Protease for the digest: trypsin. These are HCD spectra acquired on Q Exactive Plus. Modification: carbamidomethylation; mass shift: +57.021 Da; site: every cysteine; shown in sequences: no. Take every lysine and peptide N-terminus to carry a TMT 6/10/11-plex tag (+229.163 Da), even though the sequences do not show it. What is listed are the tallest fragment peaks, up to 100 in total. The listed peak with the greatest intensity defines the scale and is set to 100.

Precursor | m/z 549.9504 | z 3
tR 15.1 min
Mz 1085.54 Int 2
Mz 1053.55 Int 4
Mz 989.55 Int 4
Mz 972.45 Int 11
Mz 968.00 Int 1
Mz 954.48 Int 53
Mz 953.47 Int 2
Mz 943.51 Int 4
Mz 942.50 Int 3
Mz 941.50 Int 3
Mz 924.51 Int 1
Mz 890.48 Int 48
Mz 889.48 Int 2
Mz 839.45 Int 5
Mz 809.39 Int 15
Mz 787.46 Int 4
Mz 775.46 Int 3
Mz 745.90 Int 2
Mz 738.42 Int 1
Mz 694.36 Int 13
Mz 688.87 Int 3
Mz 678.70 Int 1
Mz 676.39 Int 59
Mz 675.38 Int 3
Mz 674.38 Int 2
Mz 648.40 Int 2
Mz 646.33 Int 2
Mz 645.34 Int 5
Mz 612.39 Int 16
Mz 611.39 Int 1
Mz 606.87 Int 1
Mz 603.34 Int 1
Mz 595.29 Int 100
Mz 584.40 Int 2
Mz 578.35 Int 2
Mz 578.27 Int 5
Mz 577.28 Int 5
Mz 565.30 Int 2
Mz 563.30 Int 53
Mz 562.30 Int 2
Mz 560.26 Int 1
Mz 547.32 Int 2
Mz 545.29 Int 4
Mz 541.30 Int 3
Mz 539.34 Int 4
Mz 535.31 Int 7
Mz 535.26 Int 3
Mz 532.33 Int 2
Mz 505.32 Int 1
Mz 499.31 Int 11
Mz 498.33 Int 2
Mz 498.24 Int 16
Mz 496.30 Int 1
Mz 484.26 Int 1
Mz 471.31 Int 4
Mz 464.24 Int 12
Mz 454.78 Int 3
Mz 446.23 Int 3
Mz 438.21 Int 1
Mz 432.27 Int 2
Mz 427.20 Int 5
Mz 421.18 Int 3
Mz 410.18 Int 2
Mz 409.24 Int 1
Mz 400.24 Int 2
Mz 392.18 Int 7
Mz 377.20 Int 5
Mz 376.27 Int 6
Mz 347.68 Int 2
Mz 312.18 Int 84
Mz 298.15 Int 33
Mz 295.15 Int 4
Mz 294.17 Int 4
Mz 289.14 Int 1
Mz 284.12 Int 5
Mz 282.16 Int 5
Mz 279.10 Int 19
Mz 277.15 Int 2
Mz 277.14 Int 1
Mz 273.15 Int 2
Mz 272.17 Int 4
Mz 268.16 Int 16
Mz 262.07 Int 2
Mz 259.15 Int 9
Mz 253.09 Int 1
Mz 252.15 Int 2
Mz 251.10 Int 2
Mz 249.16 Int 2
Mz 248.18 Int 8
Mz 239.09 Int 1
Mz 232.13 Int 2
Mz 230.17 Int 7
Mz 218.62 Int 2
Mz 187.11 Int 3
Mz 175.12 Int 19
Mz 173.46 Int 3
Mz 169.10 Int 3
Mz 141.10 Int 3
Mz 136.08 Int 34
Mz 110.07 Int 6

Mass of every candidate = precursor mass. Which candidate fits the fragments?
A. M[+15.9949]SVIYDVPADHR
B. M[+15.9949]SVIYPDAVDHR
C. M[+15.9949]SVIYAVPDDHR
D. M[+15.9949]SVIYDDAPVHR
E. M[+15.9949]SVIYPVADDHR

Candidate A, M[+15.9949]SVIYDVPADHR. Number of matched b and y ions: 18 for A, 11 for B, 11 for C, 13 for D and 11 for E.

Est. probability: 99%
Fragment ions: 110.07 -> imm(H), 136.08 -> imm(Y), 141.10 -> int(PA-28), 169.10 -> int(PA), 175.12 -> y1, 187.11 -> int(SV), 230.17 -> cleaved tag, 249.16 -> int(IY-28), 251.10 -> int(YD-28), 253.09 -> int(DH), 277.15 -> int(IY), 279.10 -> int(YD), 284.12 -> int(PAD), 289.14 -> y5-18^2+, 294.17 -> y2-18, 295.15 -> y2-17, 298.15 -> y5^2+, 312.18 -> y2, 347.68 -> y6^2+, 377.20 -> b1, 392.18 -> int(IYD), 400.24 -> b2-64, 410.18 -> y3-17, 421.18 -> int(PADH), 427.20 -> y3, 446.23 -> b2-18, 464.24 -> b2, 498.24 -> y4, 499.31 -> b3-64, 535.31 -> a3, 545.29 -> b3-18, 563.30 -> b3, 577.28 -> y5-18, 578.27 -> y5-17, 595.29 -> y5, 612.39 -> b4-64, 648.40 -> a4, 676.39 -> b4, 694.36 -> y6, 775.46 -> b5-64, 809.39 -> y7, 839.45 -> b5, 890.48 -> b6-64, 954.48 -> b6, 972.45 -> y8, 989.55 -> b7-64, 1053.55 -> b7, 1085.54 -> y9